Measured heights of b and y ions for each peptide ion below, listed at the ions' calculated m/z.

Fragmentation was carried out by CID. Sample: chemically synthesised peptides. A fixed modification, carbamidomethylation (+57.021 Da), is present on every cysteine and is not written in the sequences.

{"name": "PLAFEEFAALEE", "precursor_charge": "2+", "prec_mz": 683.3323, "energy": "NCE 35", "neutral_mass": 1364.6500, "peaks": [[211.144, 1, "b2"], [277.103, 24, "y2"], [282.181, 2, "b3"], [390.187, 25, "y3"], [429.250, 3, "b4"], [461.224, 18, "y4"], [532.261, 27, "y5"], [558.292, 7, "b5"], [687.335, 4, "b6"], [808.372, 6, "y7"], [834.403, 24, "b7"], [905.440, 42, "b8"], [937.415, 3, "y8"], [976.477, 92, "b9"], [1084.483, 2, "y9"], [1089.562, 100, "b10"], [1155.520, 1, "y10"], [1218.604, 37, "b11"]]}

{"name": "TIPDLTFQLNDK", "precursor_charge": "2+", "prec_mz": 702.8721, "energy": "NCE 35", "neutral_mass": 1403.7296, "peaks": [[215.139, 1, "b2"], [262.140, 1, "y2"], [312.192, 1, "b3"], [376.183, 1, "y3"], [427.219, 1, "b4"], [433.224, 1, "y7++"], [489.267, 1, "y4"], [489.766, 1, "y8++"], [540.303, 1, "b5"], [547.280, 1, "y9++"], [595.806, 100, "y10++"], [617.325, 1, "y5"], [641.350, 1, "b6"], [652.348, 1, "y11++"], [764.394, 1, "y6"], [788.419, 1, "b7"], [865.441, 2, "y7"], [916.477, 1, "b8"], [978.525, 1, "y8"], [1029.562, 1, "b9"], [1093.552, 1, "y9"], [1143.604, 1, "b10"], [1190.605, 14, "y10"], [1258.631, 1, "b11"]]}

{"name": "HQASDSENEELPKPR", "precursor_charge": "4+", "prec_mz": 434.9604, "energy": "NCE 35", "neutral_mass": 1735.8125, "peaks": [[134.094, 1, "y3+++"], [166.445, 1, "y4+++"], [169.085, 1, "b3++"], [175.119, 4, "y1"], [200.637, 1, "y3++"], [204.139, 1, "y5+++"], [212.601, 3, "b4++"], [247.154, 1, "y6+++"], [249.163, 3, "y4++"], [266.125, 2, "b2"], [270.114, 3, "b5++"], [272.172, 4, "y2"], [290.168, 2, "y7+++"], [305.705, 6, "y5++"], [313.630, 9, "b6++"], [328.182, 18, "y8+++"], [337.162, 11, "b3"], [370.227, 21, "y6++"], [371.196, 13, "y9+++"], [378.151, 12, "b7++"], [400.207, 41, "y10+++"], [400.267, 41, "y3"], [434.748, 1, "y7++"], [435.173, 1, "b8++"], [438.549, 1, "y11+++"], [467.560, 3, "y12+++"], [489.223, 1, "b13+++"], [491.239, 3, "y13+++"], [491.769, 100, "y8++"], [497.319, 8, "y4"], [499.694, 7, "b9++"], [521.574, 3, "b14+++"], [539.221, 31, "b5"], [564.215, 2, "b10++"], [599.807, 19, "y10++"], [610.404, 2, "y5"], [620.757, 1, "b11++"], [626.253, 8, "b6"], [657.320, 9, "y11++"], [669.284, 1, "b12++"], [733.331, 1, "b13++"], [739.446, 1, "y6"], [755.295, 2, "b7"], [800.384, 1, "y14++"], [868.489, 1, "y7"], [869.338, 1, "b8"], [982.532, 1, "y8"]]}

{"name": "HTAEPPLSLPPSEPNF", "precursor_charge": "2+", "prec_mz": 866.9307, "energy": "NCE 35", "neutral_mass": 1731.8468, "peaks": [[280.129, 1, "y2"], [310.151, 1, "b3"], [377.182, 6, "y3"], [439.194, 4, "b4"], [506.225, 1, "y4"], [536.246, 1, "b5"], [593.257, 1, "y5"], [614.322, 1, "b12++"], [633.299, 1, "b6"], [678.843, 1, "b13++"], [690.309, 2, "y6"], [727.370, 1, "b14++"], [746.383, 5, "b7"], [784.391, 1, "b15++"], [787.362, 100, "y7"], [833.415, 5, "b8"], [900.446, 5, "y8"], [946.499, 96, "b9"], [987.478, 5, "y9"], [1043.552, 2, "b10"], [1100.562, 1, "y10"], [1140.605, 1, "b11"], [1197.615, 1, "y11"], [1227.637, 1, "b12"], [1294.668, 10, "y12"], [1356.679, 16, "b13"], [1423.710, 1, "y13"], [1453.732, 1, "b14"], [1494.747, 1, "y14"], [1595.795, 1, "y15"]]}

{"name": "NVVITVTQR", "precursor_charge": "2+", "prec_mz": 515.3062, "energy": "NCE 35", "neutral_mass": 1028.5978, "peaks": [[175.119, 2, "y1"], [214.119, 35, "b2"], [252.150, 1, "y4++"], [302.674, 1, "y5++"], [303.178, 7, "y2"], [313.187, 54, "b3"], [359.216, 1, "y6++"], [404.225, 21, "y3"], [408.751, 7, "y7++"], [426.271, 25, "b4"], [458.285, 2, "y8++"], [503.294, 13, "y4"], [527.319, 6, "b5"], [604.341, 48, "y5"], [626.387, 6, "b6"], [717.425, 76, "y6"], [727.435, 4, "b7"], [816.494, 100, "y7"], [855.493, 2, "b8"], [915.562, 1, "y8"]]}

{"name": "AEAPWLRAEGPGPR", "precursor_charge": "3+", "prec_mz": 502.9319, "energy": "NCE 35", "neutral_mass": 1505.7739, "peaks": [[175.119, 1, "y1"], [201.087, 18, "b2"], [213.627, 1, "y4++"], [242.137, 1, "y5++"], [272.124, 9, "b3"], [272.172, 9, "y2"], [306.659, 1, "y6++"], [329.193, 1, "y3"], [369.177, 1, "b4"], [412.724, 35, "b7++"], [420.228, 4, "y8++"], [426.246, 4, "y4"], [448.243, 2, "b8++"], [476.770, 2, "y9++"], [483.267, 7, "y5"], [512.764, 3, "b9++"], [541.275, 5, "b10++"], [555.256, 1, "b5"], [569.809, 2, "y10++"], [589.801, 1, "b11++"], [612.310, 1, "y6"], [618.312, 79, "b12++"], [618.336, 79, "y11++"], [653.854, 100, "y12++"], [666.838, 1, "b13++"], [668.340, 1, "b6"], [683.347, 1, "y7"], [718.376, 3, "y13++"], [824.441, 1, "b7"], [839.448, 1, "y8"], [895.478, 1, "b8"], [952.532, 1, "y9"], [1024.521, 1, "b9"], [1081.542, 1, "b10"]]}

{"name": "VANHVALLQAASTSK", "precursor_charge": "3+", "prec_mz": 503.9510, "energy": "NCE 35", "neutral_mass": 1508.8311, "peaks": [[147.113, 1, "y1"], [171.113, 1, "b2"], [234.145, 2, "y2"], [247.134, 1, "y5++"], [261.145, 1, "b5++"], [282.653, 4, "y6++"], [285.156, 1, "b3"], [296.664, 2, "b6++"], [335.193, 5, "y3"], [346.682, 22, "y7++"], [353.206, 6, "b7++"], [403.224, 15, "y8++"], [409.748, 59, "b8++"], [422.215, 20, "b4"], [422.225, 20, "y4"], [459.766, 18, "y9++"], [473.777, 100, "b9++"], [493.262, 54, "y5"], [495.285, 7, "y10++"], [509.296, 5, "b10++"], [521.283, 2, "b5"], [544.814, 27, "b11++"], [544.819, 27, "y11++"], [564.299, 84, "y6"], [588.330, 6, "b12++"], [592.320, 7, "b6"], [613.349, 1, "y12++"], [638.854, 1, "b13++"], [670.370, 2, "y13++"], [682.370, 3, "b14++"], [692.357, 53, "y7"], [705.404, 27, "b7"], [805.441, 4, "y8"], [818.488, 21, "b8"], [918.525, 2, "y9"], [946.547, 3, "b9"], [989.563, 1, "y10"], [1017.584, 1, "b10"]]}

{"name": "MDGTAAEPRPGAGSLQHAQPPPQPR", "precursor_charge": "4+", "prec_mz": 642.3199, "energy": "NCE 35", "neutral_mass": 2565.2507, "peaks": [[200.619, 1, "y3++"], [247.075, 7, "b2"], [249.145, 1, "y4++"], [272.172, 1, "y2"], [297.672, 1, "y5++"], [304.096, 2, "b3"], [343.186, 1, "y9+++"], [346.198, 3, "y6++"], [400.230, 2, "y3"], [405.144, 5, "b4"], [410.227, 1, "y7++"], [423.567, 1, "y11+++"], [445.746, 1, "y8++"], [452.577, 1, "y12+++"], [465.211, 1, "b9++"], [471.585, 1, "y13+++"], [476.181, 5, "b5"], [495.264, 2, "y14+++"], [497.283, 2, "y4"], [514.271, 2, "y15+++"], [514.275, 2, "y9++"], [542.248, 2, "b11++"], [546.622, 1, "y16+++"], [547.218, 6, "b6"], [559.599, 1, "b17+++"], [577.767, 3, "b12++"], [578.305, 3, "y10++"], [583.278, 3, "b18+++"], [594.336, 3, "y5"], [598.655, 3, "y17+++"], [606.277, 2, "b13++"], [631.006, 7, "y18+++"], [658.315, 7, "b20+++"], [674.021, 40, "y19+++"], [676.261, 6, "b7"], [678.363, 1, "y12++"], [690.666, 1, "b21+++"], [691.389, 11, "y6"], [697.700, 1, "y20+++"], [706.335, 1, "b15++"], [721.379, 1, "y21+++"], [742.392, 1, "y14++"], [765.703, 1, "b23+++"], [770.365, 1, "b16++"], [770.903, 1, "y15++"], [774.068, 100, "y23+++"], [798.054, 1, "b24+++"], [819.429, 8, "y16++"], [819.447, 8, "y7"], [838.894, 1, "b17++"], [874.413, 1, "b18++"], [890.484, 1, "y8"], [897.480, 1, "y17++"], [929.415, 2, "b9"], [946.006, 1, "y18++"], [1026.467, 1, "b10"], [1027.543, 1, "y9"], [1035.495, 1, "b21++"], [1046.046, 1, "y20++"], [1081.564, 1, "y21++"], [1083.489, 1, "b11"], [1084.021, 1, "b22++"], [1211.547, 1, "b13"]]}